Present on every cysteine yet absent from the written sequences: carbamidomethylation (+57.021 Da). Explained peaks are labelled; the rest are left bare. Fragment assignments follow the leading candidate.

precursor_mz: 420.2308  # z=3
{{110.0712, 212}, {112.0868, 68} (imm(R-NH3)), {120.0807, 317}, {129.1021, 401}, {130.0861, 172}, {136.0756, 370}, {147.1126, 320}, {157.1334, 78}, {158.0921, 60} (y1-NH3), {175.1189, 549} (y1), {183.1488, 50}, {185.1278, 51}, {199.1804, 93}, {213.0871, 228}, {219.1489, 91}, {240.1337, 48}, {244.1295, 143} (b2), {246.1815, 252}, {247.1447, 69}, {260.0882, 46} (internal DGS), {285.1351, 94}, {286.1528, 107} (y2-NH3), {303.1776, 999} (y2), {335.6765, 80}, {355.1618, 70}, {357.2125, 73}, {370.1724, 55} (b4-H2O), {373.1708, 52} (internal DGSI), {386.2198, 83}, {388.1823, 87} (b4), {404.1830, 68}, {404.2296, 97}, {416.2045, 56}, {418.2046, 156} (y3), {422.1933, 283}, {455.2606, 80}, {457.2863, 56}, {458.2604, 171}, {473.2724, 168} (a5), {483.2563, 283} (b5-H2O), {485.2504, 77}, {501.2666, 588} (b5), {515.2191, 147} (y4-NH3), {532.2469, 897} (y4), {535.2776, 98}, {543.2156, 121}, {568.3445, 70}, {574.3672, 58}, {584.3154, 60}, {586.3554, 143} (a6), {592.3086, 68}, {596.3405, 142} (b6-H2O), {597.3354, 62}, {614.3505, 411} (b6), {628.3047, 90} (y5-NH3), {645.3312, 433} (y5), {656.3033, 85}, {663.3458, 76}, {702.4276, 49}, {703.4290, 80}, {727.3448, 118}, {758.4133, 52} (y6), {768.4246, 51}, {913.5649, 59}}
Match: KDGSILINDQR
Assignment confidence: very strong
Mods: none
Molecular formula: C52H91N17O19
Monoisotopic mass: 1257.6677 Da
Error: +2.3 ppm
Cleavages seen: 8 of 10
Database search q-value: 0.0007
Source protein: Indolepyruvate oxidoreductase subunit beta (GQ588_01075, A0A857DF87)
Observed mass: 1257.671 Da

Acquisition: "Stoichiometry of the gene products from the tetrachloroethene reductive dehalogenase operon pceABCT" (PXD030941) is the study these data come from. The specimen is from Dehalobacter restrictus. Cleavage enzyme: trypsin. Setup: Orbitrap Exploris 480, HCD.